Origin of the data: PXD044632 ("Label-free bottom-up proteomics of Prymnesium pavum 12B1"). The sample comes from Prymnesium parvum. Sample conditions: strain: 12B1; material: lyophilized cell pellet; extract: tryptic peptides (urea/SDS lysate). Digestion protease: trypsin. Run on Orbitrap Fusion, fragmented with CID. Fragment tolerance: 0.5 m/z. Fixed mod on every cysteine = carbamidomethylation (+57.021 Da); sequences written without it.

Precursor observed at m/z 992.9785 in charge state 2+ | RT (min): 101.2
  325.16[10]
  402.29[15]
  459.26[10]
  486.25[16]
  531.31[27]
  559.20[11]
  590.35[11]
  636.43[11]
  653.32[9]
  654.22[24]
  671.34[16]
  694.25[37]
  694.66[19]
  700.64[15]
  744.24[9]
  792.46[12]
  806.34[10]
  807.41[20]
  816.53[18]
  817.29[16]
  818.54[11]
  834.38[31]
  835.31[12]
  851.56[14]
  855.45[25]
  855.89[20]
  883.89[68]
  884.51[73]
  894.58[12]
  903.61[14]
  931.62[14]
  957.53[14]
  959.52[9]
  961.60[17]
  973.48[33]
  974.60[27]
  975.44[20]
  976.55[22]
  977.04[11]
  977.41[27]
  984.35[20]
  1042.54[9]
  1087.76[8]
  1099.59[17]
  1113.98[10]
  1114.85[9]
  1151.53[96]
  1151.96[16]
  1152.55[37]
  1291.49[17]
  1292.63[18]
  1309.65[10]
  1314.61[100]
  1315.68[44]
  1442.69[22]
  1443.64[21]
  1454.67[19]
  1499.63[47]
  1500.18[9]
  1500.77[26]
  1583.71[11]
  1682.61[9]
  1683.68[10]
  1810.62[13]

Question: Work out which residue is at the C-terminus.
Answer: Arginine [R].

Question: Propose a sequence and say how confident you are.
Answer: AFGPLGQYCPSLYEVQR
Reliability: 99%
Other candidates: none

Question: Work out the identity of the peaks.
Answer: 402.29: y3 | 486.25: b5 | 531.31: y4 | 653.32: b7-H2O | 654.22: b7-NH3 | 671.34: b7 | 694.25: y5 | 807.41: y6 | 834.38: b8 | 835.31: b8 13C | 855.45: y14 2+ | 883.89: y15 2+ | 894.58: y7 | 957.53: y16 2+ | 973.48: y8-H2O | 977.41: b9-NH3 | 1151.53: y9 | 1291.49: b12 | 1314.61: y10 | 1315.68: y10 13C | 1442.69: y11 | 1443.64: y11 13C | 1454.67: b13 | 1499.63: y12 | 1583.71: b14